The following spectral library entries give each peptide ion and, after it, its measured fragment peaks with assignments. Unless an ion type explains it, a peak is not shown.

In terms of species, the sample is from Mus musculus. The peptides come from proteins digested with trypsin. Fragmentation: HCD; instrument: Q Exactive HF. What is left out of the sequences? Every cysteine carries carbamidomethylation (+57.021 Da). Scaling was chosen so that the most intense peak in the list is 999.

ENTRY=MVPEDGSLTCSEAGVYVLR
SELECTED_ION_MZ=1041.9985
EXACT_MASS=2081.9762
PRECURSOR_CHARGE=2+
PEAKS
136.076, 435 "Imm-Y"
175.119, 381 "y1"
203.122, 650 "a2"
231.117, 161 "b2"
288.203, 302 "y2"
342.130, 999 "int. PED"
387.272, 162 "y3"
399.151, 517 "int. PEDG"
486.184, 283 "int. PEDGS"
550.336, 507 "y4"
599.268, 197 "int. PEDGSL"
706.425, 491 "y6"
777.463, 410 "y7"
906.507, 242 "y8"
993.538, 579 "y9"
1153.568, 663 "y10"
1154.568, 818 "y10 iso1"
1237.589, 129 "y11-NH3"
1254.616, 966 "y11"
1367.702, 349 "y12"
1368.699, 495 "y12 iso1"
1454.732, 172 "y13"
1511.746, 245 "y14"
1512.755, 394 "y14 iso1"
Estimated probability: 0.99

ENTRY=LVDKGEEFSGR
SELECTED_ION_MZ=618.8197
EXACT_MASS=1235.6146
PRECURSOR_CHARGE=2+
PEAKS
112.087, 16 "Imm-R-NH3"
120.081, 33 "Imm-F"
158.093, 62 "y1-NH3"
175.119, 116 "y1"
185.165, 470 "a2"
187.072, 36 "int. GE"
187.108, 10 "int. VD-CO"
213.160, 100 "b2"
215.103, 17 "int. VD"
215.114, 21 "y2-NH3"
232.141, 31 "y2"
244.129, 160 "int. DK"
301.151, 13 "int. DKG"
302.146, 37 "y3-NH3"
315.167, 11 "int. KGE"
316.114, 34 "int. GEE"
319.173, 58 "y3"
328.187, 39 "b3"
430.194, 13 "int. DKGE"
446.712, 22 "y8-NH3++"
449.214, 22 "y4-NH3"
455.225, 120 "y8++"
466.242, 181 "y4"
495.293, 12 "b5-H2O"
503.734, 12 "y9-H2O++"
512.739, 77 "y9++"
513.303, 22 "b5"
553.269, 18 "y10-H2O++"
562.273, 38 "y10++"
577.272, 38 "y5-H2O"
595.284, 225 "y5"
706.314, 22 "y6-H2O"
724.327, 154 "y6"
763.339, 41 "y7-H2O"
764.325, 22 "y7-NH3"
781.349, 999 "y7"
891.434, 11 "y8-H2O"
892.418, 14 "y8-NH3"
909.444, 252 "y8"
1006.459, 26 "y9-H2O"
1007.445, 47 "y9-NH3"
1024.471, 412 "y9"
1123.539, 41 "y10"
Estimated probability: 0.99

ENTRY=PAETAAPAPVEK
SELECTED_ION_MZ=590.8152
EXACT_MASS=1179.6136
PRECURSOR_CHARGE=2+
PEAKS
129.103, 313 "y1-H2O"
130.087, 95 "y1-NH3"
141.102, 702 "a2"
147.113, 179 "y1"
155.082, 54 "int. TA-H2O"
169.097, 637 "b2"
169.134, 168 "int. PV-CO"
173.093, 158 "int. TA"
197.129, 138 "int. PV"
201.087, 117 "int. AE"
201.124, 107 "int. VE-CO"
226.119, 60 "int. TAA-H2O"
229.119, 54 "int. VE"
240.135, 161 "int. AAP"
244.130, 68 "int. TAA"
258.145, 215 "y2-H2O"
266.150, 54 "int. PAP"
270.145, 80 "a3"
276.156, 201 "y2"
284.125, 75 "int. AET-H2O"
298.140, 315 "b3"
302.135, 73 "int. AET"
326.171, 213 "int. PVE"
365.219, 131 "int. PAPV"
381.178, 112 "b4-H2O"
399.188, 75 "b4"
452.215, 105 "b5-H2O"
454.267, 50 "y4-H2O"
470.225, 82 "b5"
472.277, 999 "y4"
494.262, 105 "int. PAPVE"
523.253, 60 "b6-H2O"
541.261, 107 "b6"
543.315, 103 "y5"
640.368, 600 "y6"
709.354, 79 "b8"
711.406, 190 "y7"
782.443, 102 "y8"
883.492, 125 "y9"
1012.532, 92 "y10"
1083.570, 88 "y11"
Estimated probability: 0.99

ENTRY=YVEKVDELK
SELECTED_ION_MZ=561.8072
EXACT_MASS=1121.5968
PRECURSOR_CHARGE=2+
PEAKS
129.103, 412 "y1-H2O"
130.087, 196 "y1-NH3"
136.076, 999 "Imm-Y"
147.113, 160 "y1"
215.103, 29 "int. VD"
235.145, 427 "a2"
240.135, 98 "int. EK-H2O"
245.077, 39 "int. DE"
258.145, 76 "int. EK"
260.198, 106 "y2"
263.139, 86 "b2"
344.146, 58 "int. VDE"
357.214, 24 "y6-H2O++"
371.229, 60 "y3-H2O"
472.241, 33 "int. EKVD"
504.267, 60 "y4"
603.336, 93 "y5"
619.346, 29 "b5"
731.432, 75 "y6"
842.465, 62 "y7-H2O"
860.474, 117 "y7"
959.543, 38 "y8"
Estimated probability: 0.99